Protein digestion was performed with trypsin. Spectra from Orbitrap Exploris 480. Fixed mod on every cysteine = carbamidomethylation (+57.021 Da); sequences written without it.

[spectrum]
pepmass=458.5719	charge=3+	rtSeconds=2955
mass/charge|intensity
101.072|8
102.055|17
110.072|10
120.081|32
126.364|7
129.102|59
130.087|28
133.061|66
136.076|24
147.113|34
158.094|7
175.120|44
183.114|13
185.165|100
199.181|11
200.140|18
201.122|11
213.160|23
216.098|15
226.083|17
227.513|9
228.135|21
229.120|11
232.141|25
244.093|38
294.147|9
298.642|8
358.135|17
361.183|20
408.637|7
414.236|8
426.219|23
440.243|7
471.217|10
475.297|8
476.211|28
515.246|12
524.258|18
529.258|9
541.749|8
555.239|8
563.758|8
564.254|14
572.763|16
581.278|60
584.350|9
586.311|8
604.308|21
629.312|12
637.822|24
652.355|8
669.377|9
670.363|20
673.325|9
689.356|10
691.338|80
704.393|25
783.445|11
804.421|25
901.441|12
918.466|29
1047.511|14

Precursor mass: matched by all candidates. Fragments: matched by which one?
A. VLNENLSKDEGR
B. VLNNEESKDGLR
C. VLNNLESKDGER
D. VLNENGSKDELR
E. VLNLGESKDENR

A. b and y ions that find a matching peak: 13 for A, 8 for B, 10 for C, 8 for D and 6 for E.

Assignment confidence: 99%
Annotation: {"E immonium": 102.055, "y1-NH3": 158.094, "y1": 175.120, "int LS-H2O": 183.114, "a2": 185.165, "int LN-CO": 200.140, "int LS": 201.122, "b2": 213.160, "int NE-CO": 216.098, "int NE-H2O": 226.083, "int LN": 228.135, "y2": 232.141, "int NE": 244.093, "int NEN": 358.135, "y3": 361.183, "int LNEN": 471.217, "y4": 476.211, "y9 2+": 524.258, "y10-NH3 2+": 572.763, "y10 2+": 581.278, "y5": 604.308, "y11-NH3 2+": 629.312, "y11 2+": 637.822, "y6-H2O": 673.325, "y6": 691.338, "y7": 804.421, "y8-NH3": 901.441, "y8": 918.466, "y9": 1047.511}